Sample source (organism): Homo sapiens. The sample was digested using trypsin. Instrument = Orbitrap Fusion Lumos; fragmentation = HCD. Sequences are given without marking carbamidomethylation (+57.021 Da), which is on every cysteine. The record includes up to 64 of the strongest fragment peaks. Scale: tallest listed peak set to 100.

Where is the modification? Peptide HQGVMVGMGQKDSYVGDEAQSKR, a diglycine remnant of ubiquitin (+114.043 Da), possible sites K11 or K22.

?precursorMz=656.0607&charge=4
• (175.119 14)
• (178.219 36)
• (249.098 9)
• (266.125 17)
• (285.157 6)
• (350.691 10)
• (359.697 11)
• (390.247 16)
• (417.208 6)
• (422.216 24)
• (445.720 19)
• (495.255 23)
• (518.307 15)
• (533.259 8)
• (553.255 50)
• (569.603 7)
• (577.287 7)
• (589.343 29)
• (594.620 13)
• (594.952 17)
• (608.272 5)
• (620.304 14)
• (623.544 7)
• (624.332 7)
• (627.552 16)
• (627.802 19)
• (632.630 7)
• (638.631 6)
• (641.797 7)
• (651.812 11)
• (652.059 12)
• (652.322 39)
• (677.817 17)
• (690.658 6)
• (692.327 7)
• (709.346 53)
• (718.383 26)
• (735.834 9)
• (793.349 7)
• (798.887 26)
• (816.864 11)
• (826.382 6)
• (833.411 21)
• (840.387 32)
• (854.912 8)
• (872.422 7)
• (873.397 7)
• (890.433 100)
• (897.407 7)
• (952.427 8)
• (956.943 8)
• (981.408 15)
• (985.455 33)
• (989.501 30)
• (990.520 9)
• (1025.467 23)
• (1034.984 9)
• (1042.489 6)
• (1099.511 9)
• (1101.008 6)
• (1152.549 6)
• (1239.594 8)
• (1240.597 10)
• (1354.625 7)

On the basis of y5+ at 589.343, y8+ at 890.433 and y9+ at 989.501, the site that fits is K11, not K22. So it is K11: HQGVMVGMGQK[GG]DSYVGDEAQSKR.

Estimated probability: 99%
Interpreted peaks: {"175.12": "y1+", "249.10": "b2-NH3+", "266.13": "b2+", "285.16": "int(QGV)", "350.69": "y6-H2O++", "359.70": "y6++", "390.25": "y3+", "417.21": "y7++", "422.22": "b4+", "445.72": "y8++", "495.26": "y9++", "518.31": "y4+", "553.26": "b5+", "589.34": "y5+", "594.62": "y15+++", "594.95": "y15+++ isotope", "608.27": "int(K[GG]DSY)", "620.30": "y11++", "624.33": "a6+", "651.81": "prec-NH3++++", "652.06": "prec-NH3++++ isotope", "652.32": "b6+", "677.82": "y12++", "692.33": "b7-NH3+", "709.35": "b7+", "718.38": "y6+", "798.89": "y13++", "816.86": "b14++", "833.41": "y7+", "840.39": "b8+", "872.42": "y8-H2O+", "873.40": "y8-NH3+", "890.43": "y8+", "897.41": "b9+", "952.43": "b17++", "956.94": "y16++", "985.46": "y17++", "989.50": "y9+", "1025.47": "b10+", "1034.98": "y18++", "1239.59": "y11+", "1240.60": "y11+ isotope", "1354.63": "y12+"}